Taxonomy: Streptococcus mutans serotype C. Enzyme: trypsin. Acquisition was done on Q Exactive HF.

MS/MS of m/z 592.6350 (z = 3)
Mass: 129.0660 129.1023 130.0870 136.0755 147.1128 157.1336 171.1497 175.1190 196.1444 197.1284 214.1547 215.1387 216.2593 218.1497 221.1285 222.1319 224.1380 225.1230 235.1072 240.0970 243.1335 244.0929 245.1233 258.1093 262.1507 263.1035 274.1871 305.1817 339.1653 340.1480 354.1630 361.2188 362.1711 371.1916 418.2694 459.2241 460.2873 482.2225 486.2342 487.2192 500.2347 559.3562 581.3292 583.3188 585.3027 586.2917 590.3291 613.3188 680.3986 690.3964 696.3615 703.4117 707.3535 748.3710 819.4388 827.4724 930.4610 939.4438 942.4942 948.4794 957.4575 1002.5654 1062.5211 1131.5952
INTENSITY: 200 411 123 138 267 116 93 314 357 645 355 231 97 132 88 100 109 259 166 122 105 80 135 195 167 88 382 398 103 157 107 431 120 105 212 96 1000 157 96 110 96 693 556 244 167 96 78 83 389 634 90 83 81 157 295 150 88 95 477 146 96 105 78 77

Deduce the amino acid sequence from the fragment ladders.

Charge 3+ and m/z 592.6350 put the neutral mass of the precursor at 1774.883 Da.

y series, C-terminal residue first, counted from water plus a proton (19.018):
y1 175.1190: +156.1012 = R
y2 262.1507: +87.0317 = S
y3 361.2188: +99.0681 = V
y4 460.2873: +99.0685 = V
y5 559.3562: +99.0689 = V
y6 690.3964: +131.0402 = M
y7 819.4388: +129.0424 = E
y8 948.4794: +129.0406 = E
y9 1062.5211: +114.0417 = N
Last y -> MH+ (whole peptide): 713.37 = a gap, left open

b series, N-terminal residue first, counted from a proton (1.007):
b2 243.1335: +242.1262 = possibly E + L/I, or K + N (order not shown)
b4 500.2347: +257.1012 = possibly A + W, or C(+57.02) + P, or E + Q (order not shown)
b5 613.3188: +113.0841 = L/I
b ion 957.4575: +344.1387 = a gap, left open

Joining the ladders at b 613.3188 and y 1062.5211: 101.06 = T

Result: <242.1262><257.1012>LTNEEMVVVSR, incomplete where a mass is shown. L stands for leucine or isoleucine, which have the same mass.

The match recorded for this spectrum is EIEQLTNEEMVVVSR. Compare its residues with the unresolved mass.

242.1262 = EI (calculated 242.127)
257.1012 = EQ (calculated 257.101)
The peptide's calculated mass is 1774.877 Da.

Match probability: 0.99
Peak annotations: y1 = 175.1190, a2 = 215.1387, y4-17^2 = 222.1319, b2-18 = 225.1230, b2 = 243.1335, y2-17 = 245.1233, y2 = 262.1507, b3-18 = 354.1630, y3 = 361.2188, IEQ internal = 371.1916, EMVV internal = 459.2241, y4 = 460.2873, b4-18 = 482.2225, b4 = 500.2347, y5 = 559.3562, b5 = 613.3188, y6 = 690.3964, b6-18 = 696.3615, y7 = 819.4388, b8-18 = 939.4438, y8 = 948.4794, b8 = 957.4575, y9 = 1062.5211